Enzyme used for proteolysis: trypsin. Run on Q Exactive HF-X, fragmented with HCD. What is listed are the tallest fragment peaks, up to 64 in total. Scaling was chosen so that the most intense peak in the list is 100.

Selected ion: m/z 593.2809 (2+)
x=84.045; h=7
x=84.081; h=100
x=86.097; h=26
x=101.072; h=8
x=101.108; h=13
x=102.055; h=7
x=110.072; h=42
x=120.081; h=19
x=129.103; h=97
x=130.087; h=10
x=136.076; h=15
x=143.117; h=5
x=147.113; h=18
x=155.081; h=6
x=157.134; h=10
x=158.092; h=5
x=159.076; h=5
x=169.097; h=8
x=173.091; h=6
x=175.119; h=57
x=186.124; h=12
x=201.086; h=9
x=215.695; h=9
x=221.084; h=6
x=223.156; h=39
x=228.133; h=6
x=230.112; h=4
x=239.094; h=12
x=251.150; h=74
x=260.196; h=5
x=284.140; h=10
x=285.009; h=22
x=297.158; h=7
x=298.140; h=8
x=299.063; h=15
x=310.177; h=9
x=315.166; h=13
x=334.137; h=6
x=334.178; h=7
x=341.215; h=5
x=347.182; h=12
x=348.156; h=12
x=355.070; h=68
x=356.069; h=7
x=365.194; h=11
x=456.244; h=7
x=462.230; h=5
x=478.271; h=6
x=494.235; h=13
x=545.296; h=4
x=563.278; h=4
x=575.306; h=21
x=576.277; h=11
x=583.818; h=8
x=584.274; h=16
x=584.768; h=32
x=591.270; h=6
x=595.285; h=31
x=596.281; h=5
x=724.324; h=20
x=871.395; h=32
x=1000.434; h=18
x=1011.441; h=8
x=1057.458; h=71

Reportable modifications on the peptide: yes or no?
None to report.

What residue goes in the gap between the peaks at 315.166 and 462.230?
Observed 147.064, residue mass 147.068, matched to phenylalanine (F).

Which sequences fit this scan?
KGEFETGFDR - 99%

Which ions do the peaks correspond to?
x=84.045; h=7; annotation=immonium E-H2O
x=84.081; h=100; annotation=immonium K-NH3
x=86.097; h=26; annotation=none
x=101.072; h=8; annotation=none
x=101.108; h=13; annotation=a(1)
x=102.055; h=7; annotation=immonium E
x=110.072; h=42; annotation=none
x=120.081; h=19; annotation=immonium F
x=129.103; h=97; annotation=none
x=130.087; h=10; annotation=none
x=136.076; h=15; annotation=none
x=143.117; h=5; annotation=none
x=147.113; h=18; annotation=none
x=155.081; h=6; annotation=none
x=157.134; h=10; annotation=none
x=158.092; h=5; annotation=y(1)-NH3
x=159.076; h=5; annotation=none
x=169.097; h=8; annotation=b(2)-NH3
x=173.091; h=6; annotation=none
x=175.119; h=57; annotation=y(1)
x=186.124; h=12; annotation=b(2)
x=201.086; h=9; annotation=none
x=215.695; h=9; annotation=none
x=221.084; h=6; annotation=none
x=223.156; h=39; annotation=none
x=228.133; h=6; annotation=none
x=230.112; h=4; annotation=none
x=239.094; h=12; annotation=none
x=251.150; h=74; annotation=none
x=260.196; h=5; annotation=none
x=284.140; h=10; annotation=none
x=285.009; h=22; annotation=none
x=297.158; h=7; annotation=b(3)-H2O
x=298.140; h=8; annotation=none
x=299.063; h=15; annotation=none
x=310.177; h=9; annotation=none
x=315.166; h=13; annotation=b(3)
x=334.137; h=6; annotation=int GEF
x=334.178; h=7; annotation=none
x=341.215; h=5; annotation=none
x=347.182; h=12; annotation=none
x=348.156; h=12; annotation=none
x=355.070; h=68; annotation=none
x=356.069; h=7; annotation=none
x=365.194; h=11; annotation=none
x=456.244; h=7; annotation=none
x=462.230; h=5; annotation=b(4)
x=478.271; h=6; annotation=none
x=494.235; h=13; annotation=y(4)
x=545.296; h=4; annotation=none
x=563.278; h=4; annotation=a(5)
x=575.306; h=21; annotation=none
x=576.277; h=11; annotation=none
x=583.818; h=8; annotation=none
x=584.274; h=16; annotation=prec-H2O++
x=584.768; h=32; annotation=prec-NH3++
x=591.270; h=6; annotation=b(5)
x=595.285; h=31; annotation=y(5)
x=596.281; h=5; annotation=none
x=724.324; h=20; annotation=y(6)
x=871.395; h=32; annotation=y(7)
x=1000.434; h=18; annotation=y(8)
x=1011.441; h=8; annotation=b(9)
x=1057.458; h=71; annotation=y(9)